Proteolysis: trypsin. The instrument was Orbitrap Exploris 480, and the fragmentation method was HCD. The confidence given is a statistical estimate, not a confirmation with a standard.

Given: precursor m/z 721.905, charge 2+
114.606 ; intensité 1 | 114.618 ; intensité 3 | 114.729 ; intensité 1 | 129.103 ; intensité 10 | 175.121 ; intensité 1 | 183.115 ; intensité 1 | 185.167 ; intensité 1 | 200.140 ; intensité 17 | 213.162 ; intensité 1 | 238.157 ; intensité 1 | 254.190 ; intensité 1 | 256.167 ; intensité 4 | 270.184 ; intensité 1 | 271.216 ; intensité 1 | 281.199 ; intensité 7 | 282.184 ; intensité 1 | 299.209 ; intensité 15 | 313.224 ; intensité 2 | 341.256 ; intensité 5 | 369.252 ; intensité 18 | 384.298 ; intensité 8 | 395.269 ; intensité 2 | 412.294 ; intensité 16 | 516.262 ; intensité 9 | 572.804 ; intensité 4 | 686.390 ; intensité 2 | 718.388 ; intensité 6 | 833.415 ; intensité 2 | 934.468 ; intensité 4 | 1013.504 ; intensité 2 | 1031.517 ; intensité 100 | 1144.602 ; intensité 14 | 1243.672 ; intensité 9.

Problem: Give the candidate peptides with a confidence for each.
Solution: AKVIPTDSTAAAAAR
Conf.: very strong, 99%

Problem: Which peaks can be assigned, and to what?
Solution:
  175.121 y1 +R
  718.388 y8
  833.415 y9 +D
  934.468 y10 +T
  1031.517 y11 +P
  516.262 y11^2
  1144.602 y12 +I
  572.804 y12^2
  1243.672 y13 +V
  686.390 y14^2 +K
  200.140 b2 +AK
  299.209 b3 +V
  412.294 b4 +I
  1013.504 y11-H2O
  183.115 b2-NH3
  281.199 b3-H2O
  282.184 b3-NH3
  395.269 b4-NH3
  271.216 a3
  384.298 a4
  185.167 int. VI-CO
  213.162 int. VI
  341.256 int. KVI

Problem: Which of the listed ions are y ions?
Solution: y1, y8, y9, y10, y11, y12, y13 and y14.